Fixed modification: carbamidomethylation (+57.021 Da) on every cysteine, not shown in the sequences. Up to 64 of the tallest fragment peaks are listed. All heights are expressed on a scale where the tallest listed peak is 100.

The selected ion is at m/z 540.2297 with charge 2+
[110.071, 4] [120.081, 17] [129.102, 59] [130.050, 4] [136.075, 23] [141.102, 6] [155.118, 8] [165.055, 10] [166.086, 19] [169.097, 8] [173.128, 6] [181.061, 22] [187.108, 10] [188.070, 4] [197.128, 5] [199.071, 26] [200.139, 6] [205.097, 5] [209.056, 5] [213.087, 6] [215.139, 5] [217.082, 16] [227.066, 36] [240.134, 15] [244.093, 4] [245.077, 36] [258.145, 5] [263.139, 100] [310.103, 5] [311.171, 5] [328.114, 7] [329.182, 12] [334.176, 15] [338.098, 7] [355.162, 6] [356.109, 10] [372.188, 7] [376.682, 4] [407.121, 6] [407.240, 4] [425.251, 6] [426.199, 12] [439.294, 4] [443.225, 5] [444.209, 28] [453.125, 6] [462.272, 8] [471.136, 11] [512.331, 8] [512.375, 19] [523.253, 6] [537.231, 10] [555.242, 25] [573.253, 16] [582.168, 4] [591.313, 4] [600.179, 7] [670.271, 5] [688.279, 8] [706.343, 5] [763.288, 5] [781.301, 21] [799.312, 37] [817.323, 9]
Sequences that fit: {"EDEDEKAPF": 0.99}
Modified residues: none; Molecular formula: C46H66N10O20; Calculated mass: 1078.4455 Da; Error: -0.6 ppm; Intensity explained: 45%; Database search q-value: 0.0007; Source protein: RRM domain-containing protein (hrpu-2, G4SPY0); Order not shown by the fragments: E1-D2
Fragment assignments: 166.09 y1 | 263.14 y2 | 334.18 y3 | 462.27 y4 | 591.31 y5 | 706.34 y6 | 245.08 b2 | 817.32 b7 | 227.07 b2-H2O | 356.11 b3-H2O | 471.14 b4-H2O | 600.18 b5-H2O | 799.31 b7-H2O | 217.08 a2 | 311.17 int EKA-H2O | 329.18 int EKA | 444.21 int DEKA | 120.08 imm(F)

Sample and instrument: The sample was prepared from Caenorhabditis elegans. Recorded for this sample: strain: syp-4::ha(ie29); gfp::cosa-1(meIs8); genotype: HA-tagged SYP-4, GFP-tagged COSA-1; material: meiotic nuclei from germline; time: young adult (48 hours after L1); medium: peptone-enriched nematode growth medium with E. coli OP50; treatment: bait: anti-HA antibody (SYP-4::HA); extract: anti-HA immunoprecipitation, in-gel digestion. The digest was prepared with chymotrypsin.